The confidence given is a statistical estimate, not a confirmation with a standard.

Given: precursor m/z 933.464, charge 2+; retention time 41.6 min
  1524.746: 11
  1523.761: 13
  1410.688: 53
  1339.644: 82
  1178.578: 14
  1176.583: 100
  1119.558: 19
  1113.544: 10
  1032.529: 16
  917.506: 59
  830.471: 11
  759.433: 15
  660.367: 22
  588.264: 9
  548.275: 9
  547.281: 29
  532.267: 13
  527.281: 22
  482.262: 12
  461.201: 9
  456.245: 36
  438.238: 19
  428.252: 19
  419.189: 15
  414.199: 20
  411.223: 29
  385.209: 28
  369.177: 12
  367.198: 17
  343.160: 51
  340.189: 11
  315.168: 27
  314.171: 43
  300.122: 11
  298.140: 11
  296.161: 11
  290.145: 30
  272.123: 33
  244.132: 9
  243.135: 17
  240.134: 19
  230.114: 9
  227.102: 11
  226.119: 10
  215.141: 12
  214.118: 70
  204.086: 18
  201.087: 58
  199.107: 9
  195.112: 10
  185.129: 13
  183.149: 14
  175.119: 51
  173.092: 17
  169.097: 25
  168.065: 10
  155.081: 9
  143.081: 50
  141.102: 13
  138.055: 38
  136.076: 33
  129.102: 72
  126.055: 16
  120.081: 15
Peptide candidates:
1. AAAELAYGSDSAVLKEDR, low, 50%
2. AAAELAYGSDSAVIKEDR, low, 50%
The sequence fits with Ile and with Leu.
Neutral mass: 1864.913 Da
Peak labels for the first candidate: 175.12 is y1, 290.15 is y2, 419.19 is y3, 547.28 is y4, 660.37 is y5, 759.43 is y6, 830.47 is y7, 917.51 is y8, 1032.53 is y9, 1119.56 is y10, 1176.58 is y11, 1339.64 is y12, 1410.69 is y13, 1523.76 is y14, 143.08 is b2, 214.12 is b3, 343.16 is b4, 456.25 is b5, 527.28 is b6, 438.24 is b5-H2O, 315.17 is a4, 428.25 is a5, 173.09 is internal AE-CO, 185.13 is internal LA, 201.09 is internal AE, 215.14 is internal EL-CO, 243.14 is internal EL, 272.12 is internal AAE, 296.16 is internal AEL-H2O, 314.17 is internal AEL, 385.21 is internal AAEL, 136.08 is imm. Y

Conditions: Experimental condition: material: conidial surface peptides (trypsin shaving); medium: potato dextrose agar. The peptides result from digestion with trypsin. Spectra were acquired on Q Exactive HF.